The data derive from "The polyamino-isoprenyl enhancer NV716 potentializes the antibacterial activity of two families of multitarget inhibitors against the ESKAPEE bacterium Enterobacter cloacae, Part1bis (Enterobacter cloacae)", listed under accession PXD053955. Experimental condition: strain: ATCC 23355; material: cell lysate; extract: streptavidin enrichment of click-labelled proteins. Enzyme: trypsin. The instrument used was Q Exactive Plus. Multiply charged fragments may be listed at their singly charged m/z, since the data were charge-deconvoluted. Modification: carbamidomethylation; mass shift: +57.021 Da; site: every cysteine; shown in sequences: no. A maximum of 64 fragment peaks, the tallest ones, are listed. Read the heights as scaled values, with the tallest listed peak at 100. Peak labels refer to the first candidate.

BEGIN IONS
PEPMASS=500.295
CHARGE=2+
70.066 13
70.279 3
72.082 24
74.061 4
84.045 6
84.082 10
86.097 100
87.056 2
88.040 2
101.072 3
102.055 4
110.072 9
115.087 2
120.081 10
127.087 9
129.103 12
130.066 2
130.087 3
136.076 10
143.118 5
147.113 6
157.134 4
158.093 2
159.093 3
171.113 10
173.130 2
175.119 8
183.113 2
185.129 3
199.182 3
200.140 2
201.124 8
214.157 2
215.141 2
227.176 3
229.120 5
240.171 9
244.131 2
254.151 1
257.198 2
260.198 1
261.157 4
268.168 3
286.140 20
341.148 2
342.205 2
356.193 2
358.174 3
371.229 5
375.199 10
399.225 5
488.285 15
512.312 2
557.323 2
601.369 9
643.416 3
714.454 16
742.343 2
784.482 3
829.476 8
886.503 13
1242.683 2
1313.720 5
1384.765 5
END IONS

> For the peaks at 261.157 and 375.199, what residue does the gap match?
Gap: 114.042 | Match: asparagine (N) | Residue mass: 114.043

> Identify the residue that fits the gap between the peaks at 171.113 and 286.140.
Taking the difference yields 115.027, in agreement with aspartate (D), residue mass 115.027.

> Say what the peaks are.
m/z 84.082: imm(K-NH3)
m/z 86.097: imm(L/I)
m/z 87.056: imm(N)
m/z 88.040: imm(D)
m/z 129.103: y1-H2O
m/z 130.087: y1-NH3
m/z 143.118: a2
m/z 147.113: y1
m/z 171.113: b2
m/z 199.182: internal LL-CO
m/z 201.124: internal DL-CO
m/z 227.176: internal LL
m/z 229.120: internal DL
m/z 244.131: y2-NH3
m/z 261.157: y2
m/z 286.140: b3
m/z 342.205: internal DLL
m/z 358.174: y3-NH3
m/z 371.229: a4
m/z 375.199: y3
m/z 399.225: b4
m/z 488.285: y4
m/z 512.312: b5
m/z 601.369: y5
m/z 714.454: y6
m/z 829.476: y7
m/z 886.503: y8

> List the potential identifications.
LGDLLLNNK
Reliability: 99%
Also possible: none found

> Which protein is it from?
Multiphosphoryl transfer protein (fruB, A0AA42QZS3), residues 251 to 259 (other genes whose proteins hold it: 5).